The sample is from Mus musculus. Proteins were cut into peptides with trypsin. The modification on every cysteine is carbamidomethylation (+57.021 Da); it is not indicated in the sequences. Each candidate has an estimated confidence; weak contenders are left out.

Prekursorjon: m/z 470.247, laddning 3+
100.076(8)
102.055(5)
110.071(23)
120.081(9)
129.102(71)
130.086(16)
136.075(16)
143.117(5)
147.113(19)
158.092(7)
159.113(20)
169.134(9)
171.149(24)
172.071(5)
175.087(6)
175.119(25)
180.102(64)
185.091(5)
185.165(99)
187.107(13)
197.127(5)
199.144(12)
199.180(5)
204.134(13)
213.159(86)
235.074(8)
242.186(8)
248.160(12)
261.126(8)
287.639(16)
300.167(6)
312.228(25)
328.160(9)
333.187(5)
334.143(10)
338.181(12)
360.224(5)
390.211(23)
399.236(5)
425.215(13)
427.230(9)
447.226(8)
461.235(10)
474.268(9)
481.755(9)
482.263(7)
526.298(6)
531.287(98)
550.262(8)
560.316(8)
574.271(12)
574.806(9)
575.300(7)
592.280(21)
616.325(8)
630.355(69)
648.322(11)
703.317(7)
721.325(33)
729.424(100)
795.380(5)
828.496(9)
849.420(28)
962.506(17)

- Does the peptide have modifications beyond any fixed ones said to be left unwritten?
  Yes, this peptide has oxidation on M2 and oxidation on W8.

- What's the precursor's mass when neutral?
  The value is 1407.719 Da, the product of (m/z − 1.00728) and 3.

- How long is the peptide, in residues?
  12 residues long.

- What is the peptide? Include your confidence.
  1. IM[Oxidation]SVIKEW[Oxidation]GTGR 90%

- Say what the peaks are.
  - 175.119: y1
- 333.187: y3
- 390.211: y4
- 592.280: y5
- 721.325: y6
- 849.420: y7
- 425.215: y7^2+
- 962.506: y8
- 481.755: y8^2+
- 531.287: y9^2+
- 574.806: y10^2+
- 648.322: y11^2+
- 261.126: b2
- 447.226: b4
- 560.316: b5
- 158.092: y1-NH3
- 574.271: y5-H2O
- 287.639: y5-H2O^2+
- 703.317: y6-H2O
- 616.325: y11-CH4SO^2+
- 197.127: b2-CH4SO
- 334.143: internal M[Oxidation]SV
- 102.055: immonium E

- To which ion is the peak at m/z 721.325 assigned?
  m/z 721.325 represents y6, namely the last 6 residues (EWGTGR), charge 1+.

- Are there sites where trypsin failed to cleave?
  Yes: after K6 (1 in all).

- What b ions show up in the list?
  b2, b4 and b5.